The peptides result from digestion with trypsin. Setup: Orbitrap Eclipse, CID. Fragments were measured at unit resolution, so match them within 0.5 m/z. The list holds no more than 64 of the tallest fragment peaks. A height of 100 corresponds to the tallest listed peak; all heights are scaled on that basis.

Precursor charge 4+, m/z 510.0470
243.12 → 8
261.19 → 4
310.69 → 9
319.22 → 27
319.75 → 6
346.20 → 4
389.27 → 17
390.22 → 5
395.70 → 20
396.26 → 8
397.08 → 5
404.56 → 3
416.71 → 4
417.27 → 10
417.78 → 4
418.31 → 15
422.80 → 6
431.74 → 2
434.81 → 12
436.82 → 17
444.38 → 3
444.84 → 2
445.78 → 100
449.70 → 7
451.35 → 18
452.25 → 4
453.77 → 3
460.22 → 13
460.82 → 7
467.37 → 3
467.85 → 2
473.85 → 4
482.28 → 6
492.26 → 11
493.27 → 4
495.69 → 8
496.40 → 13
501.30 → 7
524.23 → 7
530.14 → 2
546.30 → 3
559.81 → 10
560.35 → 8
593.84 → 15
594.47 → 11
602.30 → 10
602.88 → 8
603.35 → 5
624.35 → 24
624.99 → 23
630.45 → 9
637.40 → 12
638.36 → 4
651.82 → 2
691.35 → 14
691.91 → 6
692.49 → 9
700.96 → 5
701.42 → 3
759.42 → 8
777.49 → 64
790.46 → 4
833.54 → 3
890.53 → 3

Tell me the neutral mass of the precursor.
In daltons, 2036.159, from (m/z − 1.00728) × 4.

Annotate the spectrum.
451.35 (y1); 637.40 (y2); 319.22 (y2^2); 833.54 (y4); 417.27 (y4^2); 559.81 (y7^2); 624.35 (y8^2); 691.35 (b3); 790.46 (b4); 495.69 (b6^2); 602.88 (b8^2); 593.84 (b8-18^2); 452.25 (y1+i); 638.36 (y2+i)

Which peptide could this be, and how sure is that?
[TMTpro]-AEWVEATLPVWK[TMTpro] - 0.99

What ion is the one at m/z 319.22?
m/z 319.22, ion y2^2, the last 2 residues (WK), charge 2+.

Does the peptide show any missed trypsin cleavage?
No missed cleavages.

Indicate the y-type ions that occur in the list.
y1, y2, y4, y7 and y8.